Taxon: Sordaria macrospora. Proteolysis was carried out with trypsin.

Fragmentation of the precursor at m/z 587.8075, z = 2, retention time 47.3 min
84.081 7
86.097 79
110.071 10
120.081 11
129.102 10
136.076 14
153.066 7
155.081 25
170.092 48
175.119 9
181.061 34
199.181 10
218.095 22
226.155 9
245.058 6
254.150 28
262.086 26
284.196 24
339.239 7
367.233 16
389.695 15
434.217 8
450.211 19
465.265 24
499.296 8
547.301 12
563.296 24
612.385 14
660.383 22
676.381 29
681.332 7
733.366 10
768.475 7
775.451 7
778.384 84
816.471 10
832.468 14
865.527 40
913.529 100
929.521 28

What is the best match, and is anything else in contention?
NMPGVLIAM[Oxidation]GR (85%); else NM[Oxidation]PGVLIAMGR (15%)
The site of the modification is ambiguous.

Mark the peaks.
86.097 -> L/I immonium, 175.119 -> y1, 218.095 -> a2, 254.150 -> PGV internal, 367.233 -> PGVL internal, 450.211 -> y4, 465.265 -> y9^2+, 499.296 -> y5-CH4SO, 563.296 -> y5, 612.385 -> y6-CH4SO, 676.381 -> y6, 768.475 -> y8-CH4SO, 775.451 -> y7, 832.468 -> y8, 865.527 -> y9-CH4SO, 929.521 -> y9